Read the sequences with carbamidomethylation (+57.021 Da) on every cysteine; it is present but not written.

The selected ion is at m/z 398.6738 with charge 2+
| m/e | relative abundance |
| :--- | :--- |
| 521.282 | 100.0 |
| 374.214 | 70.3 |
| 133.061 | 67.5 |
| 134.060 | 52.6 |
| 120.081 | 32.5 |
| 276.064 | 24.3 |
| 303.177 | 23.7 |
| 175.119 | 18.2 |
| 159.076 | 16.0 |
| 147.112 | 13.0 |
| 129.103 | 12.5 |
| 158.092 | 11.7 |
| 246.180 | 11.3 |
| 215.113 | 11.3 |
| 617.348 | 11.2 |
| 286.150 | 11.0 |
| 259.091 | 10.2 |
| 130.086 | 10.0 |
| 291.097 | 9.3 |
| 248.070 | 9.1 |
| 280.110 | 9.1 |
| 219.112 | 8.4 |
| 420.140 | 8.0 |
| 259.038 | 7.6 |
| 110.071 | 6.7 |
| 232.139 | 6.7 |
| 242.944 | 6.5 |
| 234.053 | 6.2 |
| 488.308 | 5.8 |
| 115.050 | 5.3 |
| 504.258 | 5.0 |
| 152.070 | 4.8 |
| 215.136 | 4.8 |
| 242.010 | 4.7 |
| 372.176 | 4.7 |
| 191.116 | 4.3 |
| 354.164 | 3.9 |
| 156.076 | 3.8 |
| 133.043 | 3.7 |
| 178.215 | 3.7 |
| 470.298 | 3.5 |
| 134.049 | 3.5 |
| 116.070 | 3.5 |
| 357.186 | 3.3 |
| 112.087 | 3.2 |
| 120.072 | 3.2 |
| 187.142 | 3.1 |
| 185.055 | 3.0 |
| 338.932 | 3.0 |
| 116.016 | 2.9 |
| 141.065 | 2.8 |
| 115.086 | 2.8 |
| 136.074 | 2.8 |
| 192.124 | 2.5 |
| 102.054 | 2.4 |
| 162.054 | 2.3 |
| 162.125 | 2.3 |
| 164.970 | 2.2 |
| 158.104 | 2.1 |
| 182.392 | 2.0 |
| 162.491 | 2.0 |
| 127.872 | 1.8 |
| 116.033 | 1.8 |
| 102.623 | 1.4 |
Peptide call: DCFAAGR (0.99)
Mods: only the fixed ones | Elemental formula: C32H49N11O11S | Precursor error: -0.4 ppm | Explained intensity: 49% | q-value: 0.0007 | Measured neutral mass: 795.333 Da
Fragment annotation: 112.087 is imm(R-NH3); 120.081 is imm(F); 133.043 is imm(C(cam)); 158.092 is y1-NH3+; 175.119 is y1+; 191.116 is FA-CO internal; 215.113 is y2-NH3+; 219.112 is FA internal; 232.139 is y2+; 248.070 is a2+; 276.064 is b2+; 286.150 is y3-NH3+; 303.177 is y3+; 357.186 is y4-NH3+; 374.214 is y4+; 504.258 is y5-NH3+; 521.282 is y5+

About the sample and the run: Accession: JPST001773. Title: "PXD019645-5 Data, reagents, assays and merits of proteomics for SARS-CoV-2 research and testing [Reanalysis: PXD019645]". The enzyme used for digestion was trypsin. Spectra were acquired on Orbitrap Fusion Lumos.